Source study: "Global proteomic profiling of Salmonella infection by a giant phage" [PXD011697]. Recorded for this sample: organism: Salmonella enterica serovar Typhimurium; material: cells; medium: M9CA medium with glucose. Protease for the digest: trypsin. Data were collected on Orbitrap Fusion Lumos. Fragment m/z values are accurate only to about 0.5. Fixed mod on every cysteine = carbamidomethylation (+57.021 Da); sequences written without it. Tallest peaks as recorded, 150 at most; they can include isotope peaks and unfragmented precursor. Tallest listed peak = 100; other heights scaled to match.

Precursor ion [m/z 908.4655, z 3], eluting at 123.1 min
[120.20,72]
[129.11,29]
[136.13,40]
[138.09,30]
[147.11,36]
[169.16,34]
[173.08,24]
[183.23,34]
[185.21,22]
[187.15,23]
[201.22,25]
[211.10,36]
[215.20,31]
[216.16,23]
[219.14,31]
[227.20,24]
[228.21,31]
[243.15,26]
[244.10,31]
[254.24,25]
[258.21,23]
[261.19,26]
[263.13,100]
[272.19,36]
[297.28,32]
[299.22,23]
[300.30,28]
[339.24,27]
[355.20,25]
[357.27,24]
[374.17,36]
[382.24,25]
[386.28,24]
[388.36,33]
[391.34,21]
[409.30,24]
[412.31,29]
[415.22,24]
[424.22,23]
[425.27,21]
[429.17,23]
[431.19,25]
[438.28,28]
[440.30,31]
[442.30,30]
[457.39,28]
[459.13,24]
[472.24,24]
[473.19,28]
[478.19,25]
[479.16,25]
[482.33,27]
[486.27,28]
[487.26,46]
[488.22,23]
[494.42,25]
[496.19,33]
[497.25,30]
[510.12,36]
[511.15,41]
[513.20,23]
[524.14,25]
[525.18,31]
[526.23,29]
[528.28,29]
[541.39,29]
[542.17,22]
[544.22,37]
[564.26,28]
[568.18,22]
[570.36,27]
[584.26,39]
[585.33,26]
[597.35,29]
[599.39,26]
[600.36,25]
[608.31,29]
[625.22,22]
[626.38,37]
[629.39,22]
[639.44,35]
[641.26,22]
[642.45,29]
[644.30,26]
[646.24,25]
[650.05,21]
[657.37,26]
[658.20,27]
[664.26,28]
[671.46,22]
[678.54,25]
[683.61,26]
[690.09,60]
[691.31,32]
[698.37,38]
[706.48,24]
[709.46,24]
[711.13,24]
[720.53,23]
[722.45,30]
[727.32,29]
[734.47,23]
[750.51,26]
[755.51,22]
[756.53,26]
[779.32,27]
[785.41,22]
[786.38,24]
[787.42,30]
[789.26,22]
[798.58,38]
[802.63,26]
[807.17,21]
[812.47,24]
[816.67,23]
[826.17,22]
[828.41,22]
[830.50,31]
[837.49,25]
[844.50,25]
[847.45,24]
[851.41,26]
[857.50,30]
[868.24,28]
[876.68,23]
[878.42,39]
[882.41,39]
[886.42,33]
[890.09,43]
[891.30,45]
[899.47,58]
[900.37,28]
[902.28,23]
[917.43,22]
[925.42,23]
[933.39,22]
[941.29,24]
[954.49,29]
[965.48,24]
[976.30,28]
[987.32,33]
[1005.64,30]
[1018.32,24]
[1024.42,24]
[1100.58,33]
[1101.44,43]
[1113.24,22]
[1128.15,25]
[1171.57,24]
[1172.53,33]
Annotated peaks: y1 +K = 147.11, y3 +VQ = 374.17, y4 +L = 487.26, y5 +G = 544.22, y6 +I = 657.37, y8 +SL = 857.50, y14^2+ = 709.46, y17^2+ +MRE = 917.43, b2 +[+42.0106]-KG = 228.21, b5 +GNE = 528.28, y10-NH3 = 954.49, b5-H2O = 510.12, b9^2+ or b5-NH3 = 511.15, b7 or b12^2+ = 727.32, imm F = 120.20, imm Y = 136.13
Candidate: [+42.0106]-KGGNEAQYMREFIADGGSLIGLVQK
Match confidence: fair, 70%
Alternative assignments: K[+42.0106]GGNEAQYMREFIADGGSLIGLVQK, speculative, 5%
Localization is not certain.